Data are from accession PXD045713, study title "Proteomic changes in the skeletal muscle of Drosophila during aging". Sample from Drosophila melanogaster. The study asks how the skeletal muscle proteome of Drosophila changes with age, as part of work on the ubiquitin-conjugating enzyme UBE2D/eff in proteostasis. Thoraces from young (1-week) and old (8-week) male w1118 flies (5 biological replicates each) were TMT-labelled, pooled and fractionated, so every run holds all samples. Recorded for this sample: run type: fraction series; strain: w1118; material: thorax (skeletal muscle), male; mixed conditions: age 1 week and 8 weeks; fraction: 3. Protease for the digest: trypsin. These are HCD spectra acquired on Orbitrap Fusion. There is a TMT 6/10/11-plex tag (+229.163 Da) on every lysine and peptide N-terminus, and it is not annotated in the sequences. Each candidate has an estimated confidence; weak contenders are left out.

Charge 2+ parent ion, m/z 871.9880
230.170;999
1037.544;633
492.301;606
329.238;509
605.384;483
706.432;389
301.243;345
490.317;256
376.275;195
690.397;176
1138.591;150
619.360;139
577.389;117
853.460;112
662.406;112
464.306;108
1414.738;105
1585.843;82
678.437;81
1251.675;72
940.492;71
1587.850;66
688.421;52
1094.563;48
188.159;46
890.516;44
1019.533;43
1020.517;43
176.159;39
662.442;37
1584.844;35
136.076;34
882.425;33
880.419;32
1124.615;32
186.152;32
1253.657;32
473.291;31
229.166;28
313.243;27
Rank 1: VYLTPSYAENK
Probability correct: 99%
Runners-up: nothing close
Chemical formula: C75[13C]8H129N15[15N]2O23; Matched intensity: 90%; Bond coverage: 10 of 10; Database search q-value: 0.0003; Order not shown by the fragments: none
Ions assigned:
- y(1), 376.275
- y(2), 490.317
- y(3), 619.360
- y(4), 690.397
- y(5), 853.460
- y(6), 940.492
- y(7), 1037.544
- y(8), 1138.591
- y(9), 1251.675
- y(10), 1414.738
- b(1), 329.238
- b(2), 492.301
- b(3), 605.384
- b(4), 706.432
- b(6), 890.516
- b(8), 1124.615
- b(9), 1253.657
- y(2)-NH3, 473.291
- y(7)-H2O, 1019.533
- y(7)-NH3, 1020.517
- b(4)-H2O, 688.421
- a(1), 301.243
- a(2), 464.306
- a(3), 577.389
- a(4), 678.437
- Y immonium, 136.076
- tag ion, 230.170